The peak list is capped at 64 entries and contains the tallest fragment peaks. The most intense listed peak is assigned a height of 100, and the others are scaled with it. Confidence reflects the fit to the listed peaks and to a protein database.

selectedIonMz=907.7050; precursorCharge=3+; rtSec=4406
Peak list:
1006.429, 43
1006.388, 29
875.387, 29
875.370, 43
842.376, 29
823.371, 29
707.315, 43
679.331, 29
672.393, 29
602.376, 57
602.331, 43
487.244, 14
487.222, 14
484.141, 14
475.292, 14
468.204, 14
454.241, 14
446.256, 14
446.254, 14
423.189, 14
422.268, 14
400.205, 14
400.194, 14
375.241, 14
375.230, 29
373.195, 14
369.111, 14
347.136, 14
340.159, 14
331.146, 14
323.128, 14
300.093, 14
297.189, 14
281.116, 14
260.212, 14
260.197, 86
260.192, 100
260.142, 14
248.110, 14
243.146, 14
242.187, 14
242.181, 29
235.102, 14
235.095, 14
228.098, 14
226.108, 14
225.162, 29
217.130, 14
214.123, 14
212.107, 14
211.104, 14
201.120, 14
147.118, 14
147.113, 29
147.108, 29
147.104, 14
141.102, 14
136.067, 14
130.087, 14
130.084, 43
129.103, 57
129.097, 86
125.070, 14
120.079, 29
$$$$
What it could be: {"GRDASGYDS(ph)DDS(ph)DFDDLKGVADLK": "probable"}
Formula: C106H163N29O51P2
Monoisotopic mass: 2720.0528 Da
Error: +14.8 ppm
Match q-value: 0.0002
Precursor neutral mass: 2720.093 Da
Fragment assignments:
immonium F: 120.08
y1-H2O: 129.10
y1-NH3: 130.09
y1: 147.11
y2-H2O: 242.19
y2: 260.20
y3: 375.23
b4: 400.19
y8++: 422.27
y4: 446.26
b5: 487.22
b7: 707.32
b10-H3PO4: 1006.39

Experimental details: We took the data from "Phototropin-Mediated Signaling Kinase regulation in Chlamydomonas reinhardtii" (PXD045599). The origin of the sample is Chlamydomonas reinhardtii. The digestion used trypsin. The instrument used was TripleTOF 5600.